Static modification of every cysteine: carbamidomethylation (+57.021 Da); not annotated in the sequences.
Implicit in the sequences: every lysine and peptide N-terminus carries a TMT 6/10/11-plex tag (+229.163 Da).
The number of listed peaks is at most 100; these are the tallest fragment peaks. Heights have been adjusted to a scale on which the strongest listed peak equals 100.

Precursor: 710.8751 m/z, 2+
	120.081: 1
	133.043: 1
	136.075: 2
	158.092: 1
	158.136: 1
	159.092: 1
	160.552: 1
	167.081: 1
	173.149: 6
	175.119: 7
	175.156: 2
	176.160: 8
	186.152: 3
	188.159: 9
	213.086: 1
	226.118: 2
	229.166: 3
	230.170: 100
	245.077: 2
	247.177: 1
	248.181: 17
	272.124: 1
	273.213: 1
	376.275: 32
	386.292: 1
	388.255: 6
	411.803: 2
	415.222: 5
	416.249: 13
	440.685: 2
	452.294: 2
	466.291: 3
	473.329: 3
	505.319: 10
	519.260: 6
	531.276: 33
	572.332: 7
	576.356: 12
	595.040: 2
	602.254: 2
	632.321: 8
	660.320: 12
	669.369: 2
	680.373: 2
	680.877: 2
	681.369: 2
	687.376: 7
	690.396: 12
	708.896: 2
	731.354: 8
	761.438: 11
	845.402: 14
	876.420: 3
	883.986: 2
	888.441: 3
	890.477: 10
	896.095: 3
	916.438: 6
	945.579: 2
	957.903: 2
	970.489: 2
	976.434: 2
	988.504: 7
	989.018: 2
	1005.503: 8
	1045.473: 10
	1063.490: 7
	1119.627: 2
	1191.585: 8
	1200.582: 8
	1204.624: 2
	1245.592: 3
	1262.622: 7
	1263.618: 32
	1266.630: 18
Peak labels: y1 +K at 376.275, y2 +E at 505.319, y3 +A at 576.356, y4 +N at 690.396, y5 +A at 761.438, y6 +E at 890.477, y7 +D at 1005.503, b1 +W at 416.249, b2 +D at 531.276, b3 +E at 660.320, b4 +A at 731.354, b5 +N at 845.402, b6 +A at 916.438, b7 +E at 1045.473, a1 at 388.255, a3 at 632.321, a6 at 888.441, imm(W) at 159.092, tag ion at 230.170
What it could be:
1. WDEANAEK | 0.99
PTMs: only the fixed ones | Formula: C57[13C]8H99N13[15N]2O20 | Cleavages seen: 7 of 7 | Protein: Oxysterol-binding protein 1 (OSBP, P22059) | Residues: 729-736 | Precursor neutral mass: 1419.736 Da

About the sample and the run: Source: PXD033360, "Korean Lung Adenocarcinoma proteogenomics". organism=Homo sapiens. The sample: material: lung tissue; clinical group: never-smoker lung adenocarcinoma without EGFR or ALK alteration; extract: tryptic peptides, high-pH reversed-phase fraction, global proteome; fraction: 2. Digestion: trypsin. Mass spectrometer Q Exactive, fragmentation HCD.